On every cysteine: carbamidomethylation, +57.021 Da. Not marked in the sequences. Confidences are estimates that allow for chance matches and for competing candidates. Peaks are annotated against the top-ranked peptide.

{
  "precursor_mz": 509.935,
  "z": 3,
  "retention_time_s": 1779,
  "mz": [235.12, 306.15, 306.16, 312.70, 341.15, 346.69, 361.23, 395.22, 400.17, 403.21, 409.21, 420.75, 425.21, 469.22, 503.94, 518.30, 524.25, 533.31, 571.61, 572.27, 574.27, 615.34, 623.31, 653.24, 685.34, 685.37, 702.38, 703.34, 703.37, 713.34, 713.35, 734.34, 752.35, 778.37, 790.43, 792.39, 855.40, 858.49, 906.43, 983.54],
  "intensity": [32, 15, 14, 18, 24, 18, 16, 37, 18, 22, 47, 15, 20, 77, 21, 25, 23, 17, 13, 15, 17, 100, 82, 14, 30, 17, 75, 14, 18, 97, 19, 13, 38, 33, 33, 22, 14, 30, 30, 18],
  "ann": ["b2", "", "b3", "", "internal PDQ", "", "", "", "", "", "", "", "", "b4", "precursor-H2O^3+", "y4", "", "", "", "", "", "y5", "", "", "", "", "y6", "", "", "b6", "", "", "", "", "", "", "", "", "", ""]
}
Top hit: PHAYPFLSPDQKK, 99%
Elemental formula: C72H106N18O19
Theoretical neutral mass: 1526.7882 Da
Bond coverage: 7 of 12
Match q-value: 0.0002
Measured neutral mass: 1526.783 Da
Stretches of unproven order: P1-H2, P5-F6, D10-K13

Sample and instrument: Recorded for this sample: extract: PBS wash with protease inhibitors. The sample was digested using trypsin. Acquisition instrument: timsTOF Pro.